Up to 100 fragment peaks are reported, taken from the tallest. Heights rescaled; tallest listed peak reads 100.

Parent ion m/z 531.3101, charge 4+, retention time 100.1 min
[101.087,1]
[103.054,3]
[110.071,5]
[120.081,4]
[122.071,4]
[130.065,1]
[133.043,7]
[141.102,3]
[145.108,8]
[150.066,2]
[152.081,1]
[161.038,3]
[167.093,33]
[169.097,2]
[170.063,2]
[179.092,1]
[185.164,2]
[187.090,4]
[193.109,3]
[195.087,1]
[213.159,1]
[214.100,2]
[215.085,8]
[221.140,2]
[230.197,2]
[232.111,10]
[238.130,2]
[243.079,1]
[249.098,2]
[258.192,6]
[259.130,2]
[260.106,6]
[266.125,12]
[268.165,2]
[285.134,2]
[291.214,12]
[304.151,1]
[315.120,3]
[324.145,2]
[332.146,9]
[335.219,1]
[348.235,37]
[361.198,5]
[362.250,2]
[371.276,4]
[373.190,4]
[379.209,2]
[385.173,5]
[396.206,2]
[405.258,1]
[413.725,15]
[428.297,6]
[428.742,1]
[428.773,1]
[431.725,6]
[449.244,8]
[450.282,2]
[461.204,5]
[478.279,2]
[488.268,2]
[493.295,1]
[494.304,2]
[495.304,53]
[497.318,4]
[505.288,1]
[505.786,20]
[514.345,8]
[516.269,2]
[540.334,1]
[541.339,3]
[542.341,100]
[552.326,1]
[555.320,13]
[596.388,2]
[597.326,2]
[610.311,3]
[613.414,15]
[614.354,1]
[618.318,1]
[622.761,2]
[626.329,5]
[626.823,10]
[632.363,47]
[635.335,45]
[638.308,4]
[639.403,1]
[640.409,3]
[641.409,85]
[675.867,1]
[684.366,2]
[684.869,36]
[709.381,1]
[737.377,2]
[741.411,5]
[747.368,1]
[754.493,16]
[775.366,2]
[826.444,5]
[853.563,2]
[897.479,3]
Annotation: imm. H 110.071; imm. F 120.081; imm. C(cam) 133.043; cleaved tag 145.108; int. VL-CO 185.164; int. VL 213.159; a1 230.197; int. VC[Carbamidomethyl]-CO 232.111; int. AH[Carbamidomethyl]-CO 238.130; b1 258.192; int. VC[Carbamidomethyl] 260.106; int. AH[Carbamidomethyl] 266.125; int. HF 285.134; y1 291.214; int. H[Carbamidomethyl]H-CO 304.151; int. H[Carbamidomethyl]H 332.146; y2 348.235; b2 371.276; int. LVC[Carbamidomethyl] 373.190; int. LAH[Carbamidomethyl] 379.209; y5++ 413.725; b3 428.297; y6++ 449.244; y3-NH3 478.279; y3 495.304; y7++ 505.786; a4 514.345; int. LAH[Carbamidomethyl]H 516.269; b4 542.341; y8++ 555.320; a5 613.414; y4-H2O 614.354; y9-NH3++ 626.823; y4 632.363; y9++ 635.335; b5 641.409; y10++ 684.869; y11++ 741.411; b6 754.493; y5 826.444; b7 853.563; y6 897.479
Sequences that fit:
  [iTRAQ4plex]-LLGNVLVC[Carbamidomethyl]VLAH[Carbamidomethyl]HFGK[iTRAQ4plex] [highly likely, 90%]
Mods: an iTRAQ 4-plex tag on the N-terminus, carbamidomethylation on C8, carbamidomethylation on H12 and an iTRAQ 4-plex tag on K16
Theoretical neutral mass: 2121.2125 Da
Precursor mass error: -0.6 ppm
Bond coverage: 15 of 15
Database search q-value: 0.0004
Species: Homo sapiens
Neutral mass: 2121.211 Da
Residues the ladder does not order: none

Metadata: Organism(s): Homo sapiens. Sample conditions: material: brain vessel tissue; groups in itraq mix: control and three intracranial aneurysm subgroups (pooled). Peptides were generated by digestion with trypsin. Precursors were fragmented using HCD; instrument: LTQ Orbitrap.